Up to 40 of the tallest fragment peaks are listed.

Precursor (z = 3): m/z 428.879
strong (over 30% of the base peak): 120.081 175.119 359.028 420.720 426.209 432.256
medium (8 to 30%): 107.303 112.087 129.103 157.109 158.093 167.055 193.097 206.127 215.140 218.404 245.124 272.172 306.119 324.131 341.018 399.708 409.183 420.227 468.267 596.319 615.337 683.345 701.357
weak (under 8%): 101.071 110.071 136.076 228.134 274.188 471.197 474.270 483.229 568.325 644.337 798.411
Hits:
- EH[+57.0215]FAQFGHVR 0.50
- E[+57.0215]HFAQFGHVR 0.15
- [+57.0215]-EHFAQFGHVR 0.10
- other 0.25
Interpreted peaks (best match): 175.12 = y1, 274.19 = y2, 206.13 = y3(2+), 468.27 = y4, 615.34 = y5, 324.13 = b2, 471.20 = b3, 409.18 = b6(2+), 157.11 = y1-H2O, 158.09 = y1-NH3, 306.12 = b2-H2O, 101.07 = immonium Q, 110.07 = immonium H, 112.09 = immonium R-NH3, 120.08 = immonium F

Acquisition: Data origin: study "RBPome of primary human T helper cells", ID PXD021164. Sample species: Homo sapiens. Sample conditions: material: CD4+ T helper cells (TH0 culture); treatment: UV crosslinking; extract: oligo-dT RNA interactome capture eluate, RNase treated. Proteolysis was carried out with trypsin. Which instrument and fragmentation? Q Exactive HF and HCD.